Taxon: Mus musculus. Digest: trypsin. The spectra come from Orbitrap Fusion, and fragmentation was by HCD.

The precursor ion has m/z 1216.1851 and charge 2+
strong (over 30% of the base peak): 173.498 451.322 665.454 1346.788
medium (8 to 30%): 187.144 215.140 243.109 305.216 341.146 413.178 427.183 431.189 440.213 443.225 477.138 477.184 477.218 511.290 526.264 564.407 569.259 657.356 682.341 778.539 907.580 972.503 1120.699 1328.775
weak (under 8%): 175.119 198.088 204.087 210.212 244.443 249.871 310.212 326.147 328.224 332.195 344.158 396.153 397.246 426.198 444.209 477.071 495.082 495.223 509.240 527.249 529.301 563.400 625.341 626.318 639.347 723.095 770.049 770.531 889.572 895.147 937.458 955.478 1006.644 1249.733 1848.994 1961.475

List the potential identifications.
TILSNQTVDIPENVEITLK(+304.21) (secure)

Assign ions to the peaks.
- 187.144: a2+
- 215.140: b2+
- 243.109: int NQ
- 305.216: cleaved tag
- 310.212: b3-H2O+
- 326.147: int NQT-H2O
- 328.224: b3+
- 341.146: int PEN
- 344.158: int NQT
- 397.246: b4-H2O+
- 431.189: int SNQT
- 440.213: int PENV
- 443.225: int LSNQ
- 444.209: int QTVD
- 451.322: y1+
- 511.290: b5-H2O+
- 529.301: b5+
- 564.407: y2+
- 569.259: int PENVE
- 639.347: b6-H2O+
- 657.356: b6+
- 665.454: y3+
- 682.341: int PENVEI
- 778.539: y4+
- 889.572: y5-H2O+
- 907.580: y5+
- 955.478: b9-NH3+
- 972.503: b9+
- 1006.644: y6+
- 1120.699: y7+
- 1249.733: y8+
- 1328.775: y9-H2O+
- 1346.788: y9+